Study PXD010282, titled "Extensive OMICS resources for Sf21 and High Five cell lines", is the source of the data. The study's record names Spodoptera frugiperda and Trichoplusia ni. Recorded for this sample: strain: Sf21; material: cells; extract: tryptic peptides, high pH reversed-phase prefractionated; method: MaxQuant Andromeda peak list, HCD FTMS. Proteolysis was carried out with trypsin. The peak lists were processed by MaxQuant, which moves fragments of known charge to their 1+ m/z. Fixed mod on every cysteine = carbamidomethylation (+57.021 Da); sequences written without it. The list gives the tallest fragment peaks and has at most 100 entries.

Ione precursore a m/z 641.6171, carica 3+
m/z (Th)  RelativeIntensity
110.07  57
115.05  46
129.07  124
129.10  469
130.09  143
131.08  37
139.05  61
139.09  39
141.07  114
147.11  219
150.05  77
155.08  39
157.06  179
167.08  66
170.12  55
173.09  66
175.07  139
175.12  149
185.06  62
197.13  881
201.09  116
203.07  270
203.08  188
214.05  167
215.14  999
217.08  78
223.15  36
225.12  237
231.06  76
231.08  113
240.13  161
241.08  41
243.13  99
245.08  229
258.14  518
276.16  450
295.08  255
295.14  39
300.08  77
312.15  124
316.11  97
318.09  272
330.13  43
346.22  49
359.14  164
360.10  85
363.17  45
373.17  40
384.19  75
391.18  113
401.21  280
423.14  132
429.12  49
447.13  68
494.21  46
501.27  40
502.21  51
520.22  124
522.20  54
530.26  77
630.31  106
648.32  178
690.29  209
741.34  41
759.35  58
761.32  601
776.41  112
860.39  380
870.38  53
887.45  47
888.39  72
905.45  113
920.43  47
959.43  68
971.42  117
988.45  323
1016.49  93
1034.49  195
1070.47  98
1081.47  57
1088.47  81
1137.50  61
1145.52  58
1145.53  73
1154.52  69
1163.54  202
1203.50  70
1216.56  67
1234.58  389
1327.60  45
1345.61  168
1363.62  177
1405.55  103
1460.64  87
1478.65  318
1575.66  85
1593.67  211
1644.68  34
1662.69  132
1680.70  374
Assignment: ELSDDEAEEEKKEDEK
Confidence in the match: very high
Modified residues: none; Monoisotopic mass: 1921.8276 Da; Cleavages seen: 14 of 15; Precursor neutral mass: 1921.829 Da
Peak identities:
* 129.10 = y1-H2O
* 130.09 = y1-NH3
* 147.11 = y1
* 173.09 = EA-CO internal
* 175.07 = SD-CO internal
* 185.06 = SD-H2O internal
* 201.09 = EA internal
* 203.07 = SD internal
* 215.14 = a2
* 217.08 = DE-CO internal
* 225.12 = b2-H2O
* 231.06 = DD internal
* 243.13 = b2
* 245.08 = DE internal
* 258.14 = y2-H2O
* 276.16 = y2
* 300.08 = SDD-H2O internal
* 312.15 = b3-H2O
* 316.11 = DEA internal
* 318.09 = SDD internal
* 330.13 = EAE internal
* 360.10 = DDE internal
* 373.17 = y3-H2O
* 391.18 = y3
* 447.13 = SDDE internal
* 501.27 = KKED internal
* 502.21 = y4-H2O
* 520.22 = y4
* 630.31 = y5-H2O
* 648.32 = y5
* 776.41 = y6
* 887.45 = y7-H2O
* 888.39 = y15-H2O++
* 905.45 = y7
* 1016.49 = y8-H2O
* 1034.49 = y8
* 1145.53 = y9-H2O
* 1163.54 = y9
* 1216.56 = y10-H2O
* 1234.58 = y10
* 1345.61 = y11-H2O
* 1363.62 = y11
* 1460.64 = y12-H2O
* 1478.65 = y12
* 1575.66 = y13-H2O
* 1593.67 = y13
* 1662.69 = y14-H2O
* 1680.70 = y14